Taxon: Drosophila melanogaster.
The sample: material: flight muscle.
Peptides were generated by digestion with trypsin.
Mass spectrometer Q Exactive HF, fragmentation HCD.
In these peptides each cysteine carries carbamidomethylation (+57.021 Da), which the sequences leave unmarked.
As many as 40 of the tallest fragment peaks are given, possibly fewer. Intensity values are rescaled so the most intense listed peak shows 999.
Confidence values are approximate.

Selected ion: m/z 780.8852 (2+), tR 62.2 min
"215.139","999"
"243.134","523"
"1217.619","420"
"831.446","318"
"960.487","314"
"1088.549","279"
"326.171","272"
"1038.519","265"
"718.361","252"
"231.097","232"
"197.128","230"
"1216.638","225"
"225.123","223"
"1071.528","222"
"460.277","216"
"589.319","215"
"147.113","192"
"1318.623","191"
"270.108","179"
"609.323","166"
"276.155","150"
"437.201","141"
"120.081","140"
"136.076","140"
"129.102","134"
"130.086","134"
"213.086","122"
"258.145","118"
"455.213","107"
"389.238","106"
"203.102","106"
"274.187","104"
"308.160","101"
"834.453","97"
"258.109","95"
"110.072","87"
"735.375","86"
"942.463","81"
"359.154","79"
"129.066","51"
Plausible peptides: {"ELTEQELEEALEK": "very strong, 99%"}
Modified residues: none; Molecular formula: C66H109N15O28; Precursor error: -0.5 ppm; Backbone bonds with an ion: 10 of 12; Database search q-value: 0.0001
Peak assignments: {"129.102": "y1-H2O", "130.086": "y1-NH3", "147.113": "y1", "203.102": "int(TE-CO)", "213.086": "int(TE-H2O)", "215.139": "a2", "225.123": "b2-H2O", "231.097": "int(TE)", "243.134": "b2", "258.109": "int(EQ)", "258.145": "y2-H2O", "276.155": "y2", "326.171": "b3-H2O", "359.154": "int(TEQ)", "389.238": "y3", "455.213": "b4-H2O", "460.277": "y4", "589.319": "y5", "718.361": "y6", "831.446": "y7", "960.487": "y8", "1071.528": "y9-NH3", "1088.549": "y9", "1318.623": "y11"}